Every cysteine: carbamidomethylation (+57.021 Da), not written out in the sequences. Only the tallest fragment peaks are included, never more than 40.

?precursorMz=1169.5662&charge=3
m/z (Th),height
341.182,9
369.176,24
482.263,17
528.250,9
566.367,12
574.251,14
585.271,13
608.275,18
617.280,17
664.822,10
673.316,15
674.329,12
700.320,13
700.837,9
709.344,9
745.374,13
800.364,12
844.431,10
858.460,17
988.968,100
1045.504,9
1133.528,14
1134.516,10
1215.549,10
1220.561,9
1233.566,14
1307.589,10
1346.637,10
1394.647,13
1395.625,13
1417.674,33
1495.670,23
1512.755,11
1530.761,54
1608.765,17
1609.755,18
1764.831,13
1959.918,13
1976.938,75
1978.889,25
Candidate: SGETQAVDKTDTIAIPN[+0.9840]GVITSSSGYITNGYMSK (fairly high, 85%); alternatively none of these (very low, 15%)
Modifications: deamidation on N17
Elemental formula: C149H240N38O57S
Calculated monoisotopic mass: 3505.6770 Da
Precursor error: -0.1 ppm
Backbone bonds with an ion: 16 of 33
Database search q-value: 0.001
Species: Mus musculus
Measured neutral mass: 3505.677 Da
Assigned peaks:
m/z 369.176: int. PN[+0.9840]GV
m/z 482.263: int. PN[+0.9840]GVI
m/z 528.250: y(4)
m/z 574.251: b(6)
m/z 585.271: y(5)
m/z 608.275: b(12)-H2O++
m/z 617.280: b(12)++
m/z 664.822: b(13)-H2O++
m/z 673.316: b(7)
m/z 700.837: b(14)-NH3++
m/z 709.344: b(14)++
m/z 800.364: y(7)
m/z 988.968: y(19)++
m/z 1045.504: y(20)++
m/z 1133.528: y(10)
m/z 1215.549: b(12)-H2O
m/z 1220.561: y(11)
m/z 1233.566: b(12)
m/z 1307.589: y(12)
m/z 1346.637: b(13)
m/z 1394.647: y(13)
m/z 1417.674: b(14)
m/z 1495.670: y(14)
m/z 1512.755: b(15)-H2O
m/z 1530.761: b(15)
m/z 1608.765: y(15)
m/z 1609.755: y(15) isotope
m/z 1764.831: y(17)
m/z 1959.918: y(19)-NH3
m/z 1976.938: y(19)

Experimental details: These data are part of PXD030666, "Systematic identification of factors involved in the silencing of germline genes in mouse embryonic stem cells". Species: Mus musculus. Conditions of this sample: material: embryonic stem cells; genotype: Usp7 knockout; treatment: anti-USP7 immunoprecipitation; extract: USP7 immunoprecipitate. The peptides result from digestion with trypsin. The instrument used was Q Exactive Plus.